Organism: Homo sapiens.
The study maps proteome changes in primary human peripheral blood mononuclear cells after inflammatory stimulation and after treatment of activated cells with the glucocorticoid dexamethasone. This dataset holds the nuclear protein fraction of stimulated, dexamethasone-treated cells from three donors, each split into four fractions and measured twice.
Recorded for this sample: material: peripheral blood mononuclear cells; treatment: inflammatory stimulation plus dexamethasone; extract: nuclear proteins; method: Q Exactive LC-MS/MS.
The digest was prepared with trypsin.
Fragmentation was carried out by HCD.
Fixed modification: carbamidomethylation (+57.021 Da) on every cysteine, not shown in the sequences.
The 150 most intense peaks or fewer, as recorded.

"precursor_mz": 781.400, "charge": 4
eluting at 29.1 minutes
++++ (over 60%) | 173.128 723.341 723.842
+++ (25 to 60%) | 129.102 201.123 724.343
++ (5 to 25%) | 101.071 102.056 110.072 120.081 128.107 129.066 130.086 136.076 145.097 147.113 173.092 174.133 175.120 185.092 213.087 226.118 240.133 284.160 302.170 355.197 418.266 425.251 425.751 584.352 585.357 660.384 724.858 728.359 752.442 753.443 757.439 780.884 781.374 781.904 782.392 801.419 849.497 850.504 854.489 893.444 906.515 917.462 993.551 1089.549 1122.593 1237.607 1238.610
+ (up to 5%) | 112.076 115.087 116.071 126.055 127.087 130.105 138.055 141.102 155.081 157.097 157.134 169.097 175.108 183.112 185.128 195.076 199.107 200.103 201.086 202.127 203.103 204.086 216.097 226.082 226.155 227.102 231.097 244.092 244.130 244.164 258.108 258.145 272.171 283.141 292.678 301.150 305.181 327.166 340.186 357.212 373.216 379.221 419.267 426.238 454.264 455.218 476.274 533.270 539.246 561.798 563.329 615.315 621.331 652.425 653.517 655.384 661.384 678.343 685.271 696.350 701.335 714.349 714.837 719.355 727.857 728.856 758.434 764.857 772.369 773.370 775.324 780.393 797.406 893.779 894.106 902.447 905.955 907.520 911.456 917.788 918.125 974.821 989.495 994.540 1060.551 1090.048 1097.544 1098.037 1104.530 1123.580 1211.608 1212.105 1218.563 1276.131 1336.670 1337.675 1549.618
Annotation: 173.128 is a2, 201.123 is b2, 752.442 is y7, 849.497 is y8, 101.071 is immonium Q, 584.352 is y5, 175.120 is y1, 425.251 is y8++, 906.515 is y9, 993.551 is y10, 284.160 is b3-H2O, 850.504 is y8 isotope, 1237.607 is y12, 753.443 is y7 isotope, 174.133 is a2 isotope, 425.751 is y8++ isotope, 102.056 is immonium E, 355.197 is b4-H2O, 302.170 is b3, 585.357 is y5 isotope, 226.118 is internal TAA-H2O, 1238.610 is y12 isotope, 893.444 is b17++, 1122.593 is y11, 907.520 is y9 isotope, 357.212 is internal EKV, 272.171 is y2, 797.406 is y15++, 292.678 is y5++, 911.456 is b10-NH3, 655.384 is y6, 200.103 is internal AAG, 426.238 is b5-H2O, 1098.037 is y20++ isotope, 561.798 is y11++, 183.112 is b2-H2O, 202.127 is b2 isotope, 701.335 is b8, 1097.544 is y20++, 244.130 is internal TAA, 1336.670 is y13, 258.108 is internal GAE, 301.150 is internal TAAG, 1337.675 is y13 isotope
Best candidate: TVTAAGAENIQQKTDEKVDESGPPAPSKPR picked at isotope +1 (confidence 75%); alternatively TVTAAGAEN(deam)IQQKTDEKVDESGPPAPSKPR (confidence 10%); alternatively anything else (confidence 15%)
Deamidation and a 13C precursor both add about 1 Da.
Source protein: Sister chromatid cohesion protein PDS5 homolog A (PDS5A, Q29RF7)
Location: 1240-1269
Species: Homo sapiens
Observed mass: 3121.571 Da (M+1 peak)